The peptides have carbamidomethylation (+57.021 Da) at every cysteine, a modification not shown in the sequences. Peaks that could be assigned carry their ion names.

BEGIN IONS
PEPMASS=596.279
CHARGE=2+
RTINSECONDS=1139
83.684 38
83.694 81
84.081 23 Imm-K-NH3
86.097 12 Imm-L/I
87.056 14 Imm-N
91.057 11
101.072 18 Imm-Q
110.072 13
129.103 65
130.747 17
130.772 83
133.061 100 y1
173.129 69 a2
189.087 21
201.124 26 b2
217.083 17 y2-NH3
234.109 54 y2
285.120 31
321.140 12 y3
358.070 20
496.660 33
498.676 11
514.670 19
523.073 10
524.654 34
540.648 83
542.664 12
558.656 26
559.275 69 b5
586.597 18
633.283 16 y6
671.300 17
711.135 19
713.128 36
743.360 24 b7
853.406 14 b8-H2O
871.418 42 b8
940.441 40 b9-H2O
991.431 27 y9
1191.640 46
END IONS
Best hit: SLKDDPSQSTN
Certainty: 99%
Formula: C47H78N14O22
Calculated monoisotopic mass: 1190.5415 Da
Explained intensity: 44%
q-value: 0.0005
Species: Staphylococcus aureus
Order not shown by the fragments: S1-L2, K3-D5, P6-S7

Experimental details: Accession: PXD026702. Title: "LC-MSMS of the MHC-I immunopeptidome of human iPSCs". The biological source of the sample is Homo sapiens. Protease treatment was omitted before the peptides were measured. Acquisition instrument: Q Exactive HF.